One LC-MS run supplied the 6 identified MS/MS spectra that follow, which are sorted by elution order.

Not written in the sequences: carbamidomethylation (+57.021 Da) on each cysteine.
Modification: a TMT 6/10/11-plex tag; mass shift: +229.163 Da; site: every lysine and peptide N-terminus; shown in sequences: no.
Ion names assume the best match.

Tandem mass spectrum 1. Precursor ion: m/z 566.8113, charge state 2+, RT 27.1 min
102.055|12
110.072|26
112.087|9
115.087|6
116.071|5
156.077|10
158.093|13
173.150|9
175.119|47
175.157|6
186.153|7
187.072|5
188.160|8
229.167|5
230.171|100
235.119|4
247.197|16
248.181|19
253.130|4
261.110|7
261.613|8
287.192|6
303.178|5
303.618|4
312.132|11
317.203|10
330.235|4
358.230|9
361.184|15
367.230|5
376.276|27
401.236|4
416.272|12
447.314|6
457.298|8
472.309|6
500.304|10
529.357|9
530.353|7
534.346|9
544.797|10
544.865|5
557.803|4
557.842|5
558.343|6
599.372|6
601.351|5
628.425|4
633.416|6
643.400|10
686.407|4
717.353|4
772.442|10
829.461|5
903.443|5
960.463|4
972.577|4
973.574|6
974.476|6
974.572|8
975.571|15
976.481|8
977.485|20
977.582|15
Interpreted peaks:
y1 175.119
y3 361.184
y6 717.353
b1 317.203
b2 416.272
b3 529.357
b4 643.400
b5 772.442
b6 829.461
y1-17 158.093
precursor-18^2 557.803
Imm-E 102.055
Imm-R-17 112.087
cleaved tag 230.171
Best match: SVLNEGER
ID confidence: 99%
Other candidates: nothing close

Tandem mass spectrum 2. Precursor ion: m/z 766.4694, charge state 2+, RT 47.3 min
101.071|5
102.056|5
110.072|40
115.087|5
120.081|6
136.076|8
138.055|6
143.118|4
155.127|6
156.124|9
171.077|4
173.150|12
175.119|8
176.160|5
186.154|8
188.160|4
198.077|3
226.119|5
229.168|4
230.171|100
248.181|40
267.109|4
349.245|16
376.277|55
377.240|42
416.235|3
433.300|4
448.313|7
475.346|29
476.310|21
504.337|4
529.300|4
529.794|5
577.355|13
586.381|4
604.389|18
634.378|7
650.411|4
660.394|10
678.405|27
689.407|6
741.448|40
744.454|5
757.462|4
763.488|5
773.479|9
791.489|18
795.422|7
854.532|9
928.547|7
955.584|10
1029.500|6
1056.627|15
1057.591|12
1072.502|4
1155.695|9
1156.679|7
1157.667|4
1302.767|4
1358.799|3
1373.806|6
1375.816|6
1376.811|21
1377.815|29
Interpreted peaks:
y1 376.277
y2 475.346
y3 604.389
y4 741.448
y5 854.532
y6 955.584
y7 1056.627
y8 1155.695
b1 377.240
b2 476.310
b3 577.355
b4 678.405
b5 791.489
b6 928.547
b7 1057.591
b7^2 529.300
y3-18 586.381
b4-18 660.394
b5-18 773.479
a1 349.245
a2 448.313
a4 650.411
precursor-18^2 757.462
internal HE 267.109
Imm-E 102.056
Imm-H 110.072
Imm-F 120.081
cleaved tag 230.171
Best match: FVTTIHEVK
ID confidence: 99%
Other candidates: nothing close

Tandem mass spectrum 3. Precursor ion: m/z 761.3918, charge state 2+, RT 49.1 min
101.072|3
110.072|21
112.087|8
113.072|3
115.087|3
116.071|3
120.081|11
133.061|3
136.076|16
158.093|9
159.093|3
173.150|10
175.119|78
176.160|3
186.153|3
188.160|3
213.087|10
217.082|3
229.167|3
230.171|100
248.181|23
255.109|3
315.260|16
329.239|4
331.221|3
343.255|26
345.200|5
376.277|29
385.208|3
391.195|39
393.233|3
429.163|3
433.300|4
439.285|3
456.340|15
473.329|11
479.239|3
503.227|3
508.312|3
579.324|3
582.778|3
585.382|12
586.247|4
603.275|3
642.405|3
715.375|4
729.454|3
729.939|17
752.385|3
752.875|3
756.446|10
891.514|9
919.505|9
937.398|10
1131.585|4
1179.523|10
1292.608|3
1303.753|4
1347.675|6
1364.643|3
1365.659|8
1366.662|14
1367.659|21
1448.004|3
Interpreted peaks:
y1 175.119
y3 391.195
y5 603.275
y8 937.398
y10 1179.523
b1 343.255
b2 456.340
b3 585.382
b4 642.405
b5 756.446
b6 919.505
b8 1131.585
b10 1347.675
y1-17 158.093
y5-17 586.247
a1 315.260
a6 891.514
precursor-18^2 752.385
precursor-17^2 752.875
internal PD 213.087
internal DT 217.082
internal PDTD 429.163
Imm-R-17 112.087
Imm-Y 136.076
cleaved tag 230.171
Best match: LLEGNYPDTDR
ID confidence: 99%
Other candidates: nothing close

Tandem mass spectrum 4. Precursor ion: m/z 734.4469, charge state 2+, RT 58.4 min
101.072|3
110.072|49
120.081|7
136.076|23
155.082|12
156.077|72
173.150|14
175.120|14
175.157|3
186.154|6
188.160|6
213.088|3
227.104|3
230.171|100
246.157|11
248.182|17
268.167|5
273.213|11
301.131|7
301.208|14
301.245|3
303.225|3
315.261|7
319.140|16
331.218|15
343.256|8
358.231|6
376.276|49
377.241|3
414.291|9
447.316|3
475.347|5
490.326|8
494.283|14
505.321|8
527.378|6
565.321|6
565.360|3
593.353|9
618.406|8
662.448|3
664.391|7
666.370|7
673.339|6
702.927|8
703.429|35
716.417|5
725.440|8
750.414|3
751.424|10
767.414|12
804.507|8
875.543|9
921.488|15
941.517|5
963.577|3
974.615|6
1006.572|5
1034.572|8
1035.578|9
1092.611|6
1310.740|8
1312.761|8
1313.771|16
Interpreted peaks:
y1 376.276
y2 505.321
y3 618.406
y5 804.507
y6 875.543
y7 974.615
b1 331.218
b2 494.283
b3 593.353
b4 664.391
b5 751.424
b7 963.577
b8 1092.611
a1 303.225
a3 565.360
precursor-18^2 725.440
Imm-Y 136.076
cleaved tag 230.171
Best match: TYVASVLEK
ID confidence: 99%
Other candidates: nothing close

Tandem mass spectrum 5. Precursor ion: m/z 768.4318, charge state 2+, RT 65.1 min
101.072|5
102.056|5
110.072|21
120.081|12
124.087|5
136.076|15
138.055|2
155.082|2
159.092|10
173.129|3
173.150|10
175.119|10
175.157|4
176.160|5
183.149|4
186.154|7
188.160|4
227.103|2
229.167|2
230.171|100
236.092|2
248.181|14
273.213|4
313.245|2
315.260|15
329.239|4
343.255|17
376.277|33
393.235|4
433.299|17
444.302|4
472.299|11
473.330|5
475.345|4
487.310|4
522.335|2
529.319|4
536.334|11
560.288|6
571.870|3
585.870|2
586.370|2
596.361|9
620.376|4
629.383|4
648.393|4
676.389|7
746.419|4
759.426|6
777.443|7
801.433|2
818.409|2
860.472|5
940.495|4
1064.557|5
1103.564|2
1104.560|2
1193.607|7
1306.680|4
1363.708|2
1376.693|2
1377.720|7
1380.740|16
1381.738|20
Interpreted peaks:
y1 376.277
y2 433.299
y3 596.361
y4 759.426
y5 860.472
y7 1064.557
y8 1193.607
b1 343.255
b2 472.299
b3 529.319
b4 676.389
b5 777.443
b6 940.495
b7 1103.564
a1 315.260
a2 444.302
a4 648.393
Imm-E 102.056
Imm-F 120.081
Imm-Y 136.076
cleaved tag 230.171
b7 iso1 1104.560
Best match: IEGFTYYGK
ID confidence: 99%
Other candidates: nothing close

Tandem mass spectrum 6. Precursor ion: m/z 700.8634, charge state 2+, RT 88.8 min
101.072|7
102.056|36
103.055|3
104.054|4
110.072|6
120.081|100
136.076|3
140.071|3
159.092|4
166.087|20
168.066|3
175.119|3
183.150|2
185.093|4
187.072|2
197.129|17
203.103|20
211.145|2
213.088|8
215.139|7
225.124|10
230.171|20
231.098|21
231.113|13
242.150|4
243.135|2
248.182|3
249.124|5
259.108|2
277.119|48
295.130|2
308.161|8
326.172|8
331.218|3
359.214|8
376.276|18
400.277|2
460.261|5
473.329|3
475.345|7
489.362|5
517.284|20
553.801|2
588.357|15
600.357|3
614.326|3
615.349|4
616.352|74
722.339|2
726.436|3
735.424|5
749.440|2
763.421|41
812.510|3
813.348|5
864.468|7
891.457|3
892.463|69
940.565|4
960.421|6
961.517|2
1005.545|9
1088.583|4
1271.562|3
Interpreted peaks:
y1 166.087
y2 295.130
b1 359.214
b2 460.261
b3 517.284
b4 616.352
b5 763.421
b6 892.463
b7 1005.545
y2-18 277.119
b8-18 1088.583
a1 331.218
a4 588.357
a5 735.424
a6 864.468
internal LT-18 197.129
internal TE-28 203.103
internal TE-18 213.088
internal LT 215.139
internal EL-18 225.124
internal TE 231.098
internal EL 243.135
Imm-E 102.056
Imm-F 120.081
cleaved tag 230.171
Best match: ETGVFELTEF
ID confidence: 99%
Other candidates: nothing close

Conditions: The peptides result from digestion with trypsin. Run on Q Exactive, fragmented with HCD.